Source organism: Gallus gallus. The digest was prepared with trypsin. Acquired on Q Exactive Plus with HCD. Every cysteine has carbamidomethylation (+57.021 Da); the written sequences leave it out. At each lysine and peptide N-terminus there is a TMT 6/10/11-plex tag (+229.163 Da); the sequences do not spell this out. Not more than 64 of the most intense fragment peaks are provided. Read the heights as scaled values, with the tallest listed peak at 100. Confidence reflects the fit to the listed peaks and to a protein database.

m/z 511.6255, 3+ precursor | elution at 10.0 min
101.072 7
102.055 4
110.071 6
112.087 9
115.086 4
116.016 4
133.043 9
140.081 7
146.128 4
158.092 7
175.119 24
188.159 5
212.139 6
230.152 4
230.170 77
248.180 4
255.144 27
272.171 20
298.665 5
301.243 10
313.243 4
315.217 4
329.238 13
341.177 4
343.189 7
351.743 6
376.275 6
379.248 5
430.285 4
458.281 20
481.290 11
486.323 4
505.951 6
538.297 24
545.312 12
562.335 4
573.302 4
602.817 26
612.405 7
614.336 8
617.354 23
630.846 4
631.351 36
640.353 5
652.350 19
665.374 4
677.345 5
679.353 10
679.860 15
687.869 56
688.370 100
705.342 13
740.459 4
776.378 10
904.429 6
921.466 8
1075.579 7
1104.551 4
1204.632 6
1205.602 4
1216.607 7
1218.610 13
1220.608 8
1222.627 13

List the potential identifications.
VESCAQKPR
Probability correct: 0.99

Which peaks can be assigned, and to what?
{"230.17": "cleaved tag", "631.35": "b7^2", "255.14": "y2-NH3", "602.82": "y8^2", "538.30": "y7^2", "175.12": "y1", "272.17": "y2", "458.28": "b2", "705.34": "b4", "329.24": "b1", "545.31": "b3", "301.24": "a1", "776.38": "b5", "133.04": "imm(C(cam))", "112.09": "imm(R-NH3)", "158.09": "y1-NH3", "1075.58": "y7", "101.07": "imm(Q)", "612.41": "y3-NH3", "1204.63": "y8", "904.43": "b6", "505.95": "precursor-NH3^3", "677.35": "a4", "379.25": "y4^2", "102.06": "imm(E)", "430.29": "a2", "315.22": "y3^2", "740.46": "y4-NH3"}

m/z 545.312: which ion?
The signal at m/z 545.312 corresponds to b3, namely the first 3 residues (VES), charge 1+.

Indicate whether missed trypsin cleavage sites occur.
No site was missed.